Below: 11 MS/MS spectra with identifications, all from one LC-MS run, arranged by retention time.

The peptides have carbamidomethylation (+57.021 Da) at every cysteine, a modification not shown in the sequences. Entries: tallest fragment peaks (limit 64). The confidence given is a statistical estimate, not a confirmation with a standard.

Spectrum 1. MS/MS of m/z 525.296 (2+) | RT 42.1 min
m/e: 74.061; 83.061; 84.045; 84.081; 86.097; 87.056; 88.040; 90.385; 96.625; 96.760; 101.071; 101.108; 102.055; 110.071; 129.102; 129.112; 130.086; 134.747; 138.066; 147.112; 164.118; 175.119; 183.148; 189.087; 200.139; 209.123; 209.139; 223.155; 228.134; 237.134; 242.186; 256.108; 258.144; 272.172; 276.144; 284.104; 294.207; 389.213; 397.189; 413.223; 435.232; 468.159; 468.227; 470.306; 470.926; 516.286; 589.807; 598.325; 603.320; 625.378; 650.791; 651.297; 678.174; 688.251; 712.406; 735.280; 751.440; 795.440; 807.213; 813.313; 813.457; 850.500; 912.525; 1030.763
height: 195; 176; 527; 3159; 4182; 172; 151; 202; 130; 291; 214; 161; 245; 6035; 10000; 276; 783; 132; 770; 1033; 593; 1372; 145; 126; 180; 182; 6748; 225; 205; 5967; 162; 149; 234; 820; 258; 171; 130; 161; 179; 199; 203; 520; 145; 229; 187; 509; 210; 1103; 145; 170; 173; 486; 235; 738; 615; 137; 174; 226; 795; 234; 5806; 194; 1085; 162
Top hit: HVTSIVHTR (near certain)
Formula: C45H76N16O13 | Intensity explained: 54% | Neutral mass: 1048.577 Da
Peak annotations: 209.139 = a2, 110.071 = Imm-H, 237.134 = b2, 813.457 = y7, 86.097 = Imm-L/I, 175.119 = y1, 912.525 = y8, 712.406 = y6, 516.286 = p-H2O^2, 129.112 = Imm-R, 795.440 = y7-H2O, 413.223 = y3, 74.061 = Imm-T, 625.378 = y5, 189.087 = int. TS

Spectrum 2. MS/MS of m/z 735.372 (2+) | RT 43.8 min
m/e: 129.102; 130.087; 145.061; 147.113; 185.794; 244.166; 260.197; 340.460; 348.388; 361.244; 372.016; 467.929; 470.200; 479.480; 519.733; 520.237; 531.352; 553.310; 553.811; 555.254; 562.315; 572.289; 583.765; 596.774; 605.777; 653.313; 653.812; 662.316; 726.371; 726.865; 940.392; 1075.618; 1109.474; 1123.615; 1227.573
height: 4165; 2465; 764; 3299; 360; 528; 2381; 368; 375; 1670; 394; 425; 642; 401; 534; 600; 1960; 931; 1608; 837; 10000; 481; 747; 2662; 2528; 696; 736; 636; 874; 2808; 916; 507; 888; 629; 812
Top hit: SGSDPSHRDVATLK (near certain)
Formula: C60H100N20O23 | Intensity explained: 83% | Neutral mass: 1468.729 Da
Peak annotations: 562.315 = y10^2, 129.102 = y1-H2O, 147.113 = y1, 726.865 = p-NH3^2, 596.774 = b12-H2O^2, 605.777 = b12^2, 130.087 = y1-NH3, 260.197 = y2, 531.352 = y5, 361.244 = y3, 553.310 = y10-H2O^2, 726.371 = p-H2O^2, 555.254 = b11^2, 145.061 = b2, 653.812 = b13-H2O^2 isotope, 653.313 = b13-H2O^2, 470.200 = b9^2, 662.316 = b13^2, 1123.615 = y10, 520.237 = b10^2 isotope, 519.733 = b10^2

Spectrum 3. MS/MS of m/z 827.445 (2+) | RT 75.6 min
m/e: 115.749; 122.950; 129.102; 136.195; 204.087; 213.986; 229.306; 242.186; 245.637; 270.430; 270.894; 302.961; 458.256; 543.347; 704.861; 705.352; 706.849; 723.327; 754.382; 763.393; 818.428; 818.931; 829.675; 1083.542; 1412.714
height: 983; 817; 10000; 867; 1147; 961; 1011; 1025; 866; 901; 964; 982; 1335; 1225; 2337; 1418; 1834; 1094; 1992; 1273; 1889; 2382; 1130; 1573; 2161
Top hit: KLSEIINTEHENVK (very likely)
Formula: C71H120N20O25 | Intensity explained: 66% | Neutral mass: 1652.875 Da
Peak annotations: 129.102 = y1-H2O, 818.931 = p-NH3^2, 704.861 = b12^2, 1412.714 = y12, 754.382 = b13^2, 818.428 = p-H2O^2, 706.849 = y12^2, 1083.542 = y9, 458.256 = b4, 763.393 = y13^2, 242.186 = b2

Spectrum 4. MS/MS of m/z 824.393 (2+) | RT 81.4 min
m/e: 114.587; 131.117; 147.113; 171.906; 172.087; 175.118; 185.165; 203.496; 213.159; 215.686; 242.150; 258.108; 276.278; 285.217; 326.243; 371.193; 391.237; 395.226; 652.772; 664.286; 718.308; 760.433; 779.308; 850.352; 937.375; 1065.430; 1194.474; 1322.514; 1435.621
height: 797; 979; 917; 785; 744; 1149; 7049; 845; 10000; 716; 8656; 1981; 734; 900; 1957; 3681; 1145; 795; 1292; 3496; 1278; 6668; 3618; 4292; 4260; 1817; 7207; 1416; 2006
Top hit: LVLQEQSADNQCSR (near certain)
Formula: C65H110N22O26S | Intensity explained: 79% | Neutral mass: 1646.771 Da
Peak annotations: 213.159 = b2, 242.150 = int. LQ, 1194.474 = y10, 185.165 = a2, 850.352 = y7, 937.375 = y8, 371.193 = int. LQE, 779.308 = y6, 664.286 = y5, 1435.621 = y12, 258.108 = int. QE, 326.243 = b3, 1065.430 = y9, 652.772 = y11-H2O^2, 718.308 = y12^2, 175.118 = y1

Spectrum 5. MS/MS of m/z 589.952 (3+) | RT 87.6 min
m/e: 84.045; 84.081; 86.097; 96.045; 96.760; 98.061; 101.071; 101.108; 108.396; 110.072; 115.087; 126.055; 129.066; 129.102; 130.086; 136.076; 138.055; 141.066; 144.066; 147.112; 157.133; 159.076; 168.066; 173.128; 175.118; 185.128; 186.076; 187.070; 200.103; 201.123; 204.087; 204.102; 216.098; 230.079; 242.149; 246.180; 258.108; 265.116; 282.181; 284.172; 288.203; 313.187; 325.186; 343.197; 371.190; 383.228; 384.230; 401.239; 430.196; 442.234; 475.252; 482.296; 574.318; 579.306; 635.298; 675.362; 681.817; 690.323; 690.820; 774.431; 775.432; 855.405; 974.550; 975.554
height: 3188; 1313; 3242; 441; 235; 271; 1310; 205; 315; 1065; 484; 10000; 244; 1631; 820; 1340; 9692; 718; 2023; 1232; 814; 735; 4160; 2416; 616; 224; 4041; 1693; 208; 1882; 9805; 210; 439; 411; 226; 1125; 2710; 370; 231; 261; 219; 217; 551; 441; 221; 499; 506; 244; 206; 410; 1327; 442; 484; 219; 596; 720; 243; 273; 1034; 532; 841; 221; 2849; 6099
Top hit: ADALQAGASQFEHSAHK (near certain)
Formula: C75H114N24O26 | Intensity explained: 25% | Neutral mass: 1766.834 Da
Peak annotations: 86.097 = Imm-L/I, 84.045 = Imm-E-H2O, 258.108 = b3, 187.070 = b2, 129.102 = y1-H2O, 84.081 = Imm-K-NH3, 101.071 = Imm-Q, 147.112 = y1, 110.072 = Imm-H, 690.820 = y13-NH3^2, 130.086 = y1-NH3, 159.076 = a2, 635.298 = y12^2, 343.197 = a4, 442.234 = y4, 690.323 = y6-H2O, 284.172 = y2, 371.190 = b4, 855.405 = y7, 579.306 = y5, 101.108 = Imm-K

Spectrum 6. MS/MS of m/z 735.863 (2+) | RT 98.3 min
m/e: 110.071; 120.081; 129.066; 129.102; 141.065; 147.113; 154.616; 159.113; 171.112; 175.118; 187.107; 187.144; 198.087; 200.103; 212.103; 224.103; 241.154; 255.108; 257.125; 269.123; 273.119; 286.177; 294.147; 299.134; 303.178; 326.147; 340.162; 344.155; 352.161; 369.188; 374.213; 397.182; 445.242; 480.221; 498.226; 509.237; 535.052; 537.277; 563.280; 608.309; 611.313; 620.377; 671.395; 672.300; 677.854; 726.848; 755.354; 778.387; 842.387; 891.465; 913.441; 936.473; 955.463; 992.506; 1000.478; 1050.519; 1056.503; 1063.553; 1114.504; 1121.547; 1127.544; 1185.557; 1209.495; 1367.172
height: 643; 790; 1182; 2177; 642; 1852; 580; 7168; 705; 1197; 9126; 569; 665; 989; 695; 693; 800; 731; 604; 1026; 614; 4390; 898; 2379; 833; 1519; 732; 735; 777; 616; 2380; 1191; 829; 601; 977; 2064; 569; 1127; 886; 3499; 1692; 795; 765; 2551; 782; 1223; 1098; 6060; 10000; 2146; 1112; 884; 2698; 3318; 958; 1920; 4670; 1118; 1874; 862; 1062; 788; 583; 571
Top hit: SVVANSAGLYSQM(+15.99)K (near certain)
Formula: C62H103N17O22S | Intensity explained: 39% | Neutral mass: 1469.711 Da
Peak annotations: 187.107 = b2, 159.113 = a2, 286.177 = b3, 672.300 = y5, 129.102 = y1-H2O, 509.237 = y4, 1050.519 = y10-CH4SO, 1114.504 = y10, 147.113 = y1, 611.313 = b7-H2O, 913.441 = y8, 1000.478 = y9, 294.147 = y2, 936.473 = y9-CH4SO, 445.242 = y4-CH4SO, 1185.557 = y11, 344.155 = int. ANSA, 255.108 = int. ANS-H2O, 273.119 = int. ANS

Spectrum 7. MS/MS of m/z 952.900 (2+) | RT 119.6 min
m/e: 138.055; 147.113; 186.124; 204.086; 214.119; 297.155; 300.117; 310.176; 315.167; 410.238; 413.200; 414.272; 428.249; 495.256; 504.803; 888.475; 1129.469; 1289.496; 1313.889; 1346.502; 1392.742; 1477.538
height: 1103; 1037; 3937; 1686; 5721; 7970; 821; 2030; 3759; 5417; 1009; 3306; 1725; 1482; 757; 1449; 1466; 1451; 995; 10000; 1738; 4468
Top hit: NVTLMGCGSCSNENAYK (near certain)
Formula: C75H121N23O29S3 | Intensity explained: 80% | Neutral mass: 1903.785 Da
Peak annotations: 1346.502 = y12, 297.155 = b3-H2O, 214.119 = b2, 410.238 = b4-H2O, 1477.538 = y13, 186.124 = a2, 315.167 = b3, 310.176 = y2, 428.249 = b4, 495.256 = y4, 1129.469 = y10, 1289.496 = y11, 147.113 = y1

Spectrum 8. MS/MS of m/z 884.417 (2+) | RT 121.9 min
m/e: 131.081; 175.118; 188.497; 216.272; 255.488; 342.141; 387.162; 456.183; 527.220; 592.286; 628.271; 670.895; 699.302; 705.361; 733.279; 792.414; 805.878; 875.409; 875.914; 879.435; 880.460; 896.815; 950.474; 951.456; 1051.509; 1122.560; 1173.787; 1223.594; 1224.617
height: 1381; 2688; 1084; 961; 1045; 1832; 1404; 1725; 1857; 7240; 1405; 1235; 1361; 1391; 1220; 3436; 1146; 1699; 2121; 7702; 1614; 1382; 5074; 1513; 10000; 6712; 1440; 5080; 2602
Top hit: SASGGGGATATASSLGSCLR (very likely)
Formula: C68H118N24O29S | Intensity explained: 79% | Neutral mass: 1766.819 Da
Peak annotations: 1051.509 = y10, 879.435 = y8, 592.286 = y5, 1122.560 = y11, 1223.594 = y12, 950.474 = y9, 792.414 = y7, 175.118 = y1, 875.914 = p-NH3^2, 527.220 = b8-H2O, 342.141 = b5-H2O, 456.183 = b7-H2O, 875.409 = p-H2O^2, 628.271 = b9-H2O, 705.361 = y6, 131.081 = a2, 699.302 = b10-H2O

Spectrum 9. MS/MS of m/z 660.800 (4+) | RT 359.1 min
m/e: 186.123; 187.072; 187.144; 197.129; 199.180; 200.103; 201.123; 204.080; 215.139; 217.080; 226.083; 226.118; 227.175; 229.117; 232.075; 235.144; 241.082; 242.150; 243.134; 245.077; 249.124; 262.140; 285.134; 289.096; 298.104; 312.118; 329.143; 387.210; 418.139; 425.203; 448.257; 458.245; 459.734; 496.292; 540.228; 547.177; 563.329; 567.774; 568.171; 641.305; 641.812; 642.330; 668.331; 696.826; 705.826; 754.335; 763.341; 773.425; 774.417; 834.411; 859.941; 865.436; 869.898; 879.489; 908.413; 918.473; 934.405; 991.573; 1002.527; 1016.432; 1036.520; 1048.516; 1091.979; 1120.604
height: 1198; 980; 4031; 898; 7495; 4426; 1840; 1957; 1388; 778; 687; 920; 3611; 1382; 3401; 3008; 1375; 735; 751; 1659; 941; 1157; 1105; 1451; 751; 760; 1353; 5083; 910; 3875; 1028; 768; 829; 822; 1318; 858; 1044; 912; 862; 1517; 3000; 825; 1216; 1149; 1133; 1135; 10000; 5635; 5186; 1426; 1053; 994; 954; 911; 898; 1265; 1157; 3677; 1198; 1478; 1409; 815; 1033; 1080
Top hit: LICAGEEENVDEFTDHIKDYDK (near certain)
Formula: C113H170N28O43S | Intensity explained: 43% | Neutral mass: 2639.171 Da
Peak annotations: 763.341 = y12^2, 199.180 = a2, 387.210 = b3, 425.203 = y3, 227.175 = b2, 641.305 = y10^2, 1016.432 = b9, 289.096 = int. CAG, 329.143 = int. NVD, 540.228 = y4, 918.473 = y7, 668.331 = y5, 262.140 = y2, 934.405 = y15^2, 696.826 = y11-H2O^2, 754.335 = y12-H2O^2, 705.826 = y11^2, 1091.979 = y18^2, 869.898 = y14^2, 567.774 = y9^2, 418.139 = int. CAGE, 459.734 = y7^2, 458.245 = b4

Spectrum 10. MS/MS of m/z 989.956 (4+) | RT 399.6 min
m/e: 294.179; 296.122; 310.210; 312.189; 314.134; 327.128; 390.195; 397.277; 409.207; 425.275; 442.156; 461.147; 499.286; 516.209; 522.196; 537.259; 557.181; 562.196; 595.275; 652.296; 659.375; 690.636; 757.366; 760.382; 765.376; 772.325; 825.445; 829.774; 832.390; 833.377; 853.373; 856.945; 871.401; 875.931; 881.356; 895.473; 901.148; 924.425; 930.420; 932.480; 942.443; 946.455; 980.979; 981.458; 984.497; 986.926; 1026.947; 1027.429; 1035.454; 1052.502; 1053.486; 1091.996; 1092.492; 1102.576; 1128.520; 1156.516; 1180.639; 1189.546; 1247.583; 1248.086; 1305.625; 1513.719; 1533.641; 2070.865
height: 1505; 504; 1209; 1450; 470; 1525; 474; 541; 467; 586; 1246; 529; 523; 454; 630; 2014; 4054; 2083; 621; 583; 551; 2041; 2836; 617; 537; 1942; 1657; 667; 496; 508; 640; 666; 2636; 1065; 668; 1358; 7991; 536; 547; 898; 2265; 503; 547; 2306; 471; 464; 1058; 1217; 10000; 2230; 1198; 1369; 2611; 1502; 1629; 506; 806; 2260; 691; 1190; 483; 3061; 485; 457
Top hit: TSEEDPIVAWGYDPTLLPNDDDPNIHASEIDFEGGK (very likely)
Formula: C174H254N42O64 | Intensity explained: 68% | Neutral mass: 3955.795 Da
Peak annotations: 1035.454 = y19^2, 557.181 = int. PNDDD, 1513.719 = y14, 757.366 = y14^2, 871.401 = b8, 1092.492 = y20^2 isotope, 981.458 = y9, 942.443 = b9, 1189.546 = y11, 1052.502 = y10, 562.196 = b5, 690.636 = y19^3, 537.259 = y5, 772.325 = b7, 1128.520 = b10, 327.128 = int. PND, 294.179 = int. PTL-H2O, 312.189 = int. PTL, 1091.996 = y20^2, 442.156 = int. PNDD, 310.210 = int. PIV, 1248.086 = y23^2 isotope, 1026.947 = y19-NH3^2, 1247.583 = y23^2, 522.196 = int. WGYD, 595.275 = y11^2, 425.275 = int. PTLL, 652.296 = y6, 765.376 = y7, 924.425 = b9-H2O, 461.147 = int. SEED, 296.122 = int. DPT-H2O, 390.195 = y4, 314.134 = int. DPT, 986.926 = y18^2

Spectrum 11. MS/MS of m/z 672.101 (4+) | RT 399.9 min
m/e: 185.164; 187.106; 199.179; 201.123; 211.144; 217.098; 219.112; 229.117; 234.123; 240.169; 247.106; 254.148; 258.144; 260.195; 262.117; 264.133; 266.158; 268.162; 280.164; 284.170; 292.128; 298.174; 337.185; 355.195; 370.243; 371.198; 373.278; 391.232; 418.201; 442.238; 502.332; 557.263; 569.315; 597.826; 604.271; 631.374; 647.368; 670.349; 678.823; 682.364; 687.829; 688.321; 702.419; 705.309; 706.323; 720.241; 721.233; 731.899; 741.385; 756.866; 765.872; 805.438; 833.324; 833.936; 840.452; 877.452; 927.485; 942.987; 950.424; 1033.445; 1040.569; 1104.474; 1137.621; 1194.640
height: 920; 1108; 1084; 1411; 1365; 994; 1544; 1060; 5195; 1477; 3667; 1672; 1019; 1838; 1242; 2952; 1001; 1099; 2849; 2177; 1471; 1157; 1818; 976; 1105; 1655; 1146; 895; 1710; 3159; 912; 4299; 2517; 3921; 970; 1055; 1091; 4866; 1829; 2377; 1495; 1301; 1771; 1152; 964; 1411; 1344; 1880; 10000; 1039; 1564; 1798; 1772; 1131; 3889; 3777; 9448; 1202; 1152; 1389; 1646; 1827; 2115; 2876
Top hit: QYSEDDLKAAVATVGPISVAIDASHK (near certain)
Formula: C117H189N31O41 | Intensity explained: 64% | Neutral mass: 2684.375 Da
Peak annotations: 741.385 = y7, 927.485 = y9, 670.349 = y6, 557.263 = y5, 597.826 = y12^2, 840.452 = y8, 442.238 = y4, 264.133 = a2, 1194.640 = y12, 280.164 = int. PIS-H2O, 569.315 = y11^2, 284.170 = y2, 1137.621 = y11, 1104.474 = b10-NH3, 833.324 = b7-H2O, 254.148 = int. VGP, 371.198 = y3, 1040.569 = y10, 765.872 = b15-H2O^2, 687.829 = b13-H2O^2, 292.128 = b2, 201.123 = int. TV, 720.241 = b6-H2O, 1033.445 = b9-NH3, 211.144 = int. PI, 721.233 = b6-NH3, 688.321 = b13-NH3^2, 298.174 = int. PIS, 187.106 = int. SV, 370.243 = int. KAAV, 268.162 = int. GPI, 229.117 = int. DL, 258.144 = int. TVG, 266.158 = y2-H2O, 355.195 = int. TVGP

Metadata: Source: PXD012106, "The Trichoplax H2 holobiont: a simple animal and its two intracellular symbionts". Material from Trichoplax sp. H2 was analysed. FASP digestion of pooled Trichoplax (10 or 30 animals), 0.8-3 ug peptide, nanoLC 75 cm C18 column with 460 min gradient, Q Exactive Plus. The sample: material: whole animals. Digestion of the proteins employed trypsin. Fragmentation was carried out by HCD.